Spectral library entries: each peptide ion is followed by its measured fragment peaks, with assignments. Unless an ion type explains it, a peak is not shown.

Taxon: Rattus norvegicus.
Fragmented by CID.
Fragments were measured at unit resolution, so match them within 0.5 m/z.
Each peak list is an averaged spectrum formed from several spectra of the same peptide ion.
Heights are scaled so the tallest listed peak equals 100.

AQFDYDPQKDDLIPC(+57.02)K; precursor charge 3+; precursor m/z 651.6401
200.0	3	b2
404.2	10	y3
405.3	2	y3 13C
517.3	3	y4
607.5	14	y10 2+
625.1	2	b5
630.1	3	y5
740.2	3	b6
746.6	7	y12 2+
775.3	6	b13 2+
804.1	12	y13 2+
877.7	100	y14 2+
Confidence in the match: 0.99

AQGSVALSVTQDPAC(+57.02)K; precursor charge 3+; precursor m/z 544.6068
407.1	19	b9 2+
448.8	23	b10-H2O 2+
457.8	69	b10 2+
459.8	20	y8 2+
475.2	72	y4
503.4	45	y9 2+
514.2	17	b6
590.2	95	y5
627.3	70	b7
628.4	21	b7 13C
714.3	22	b8
716.8	19	y14 2+
718.3	69	y6
743.5	53	b15 2+
819.3	100	y7
820.4	26	y7 13C
Confidence in the match: 0.99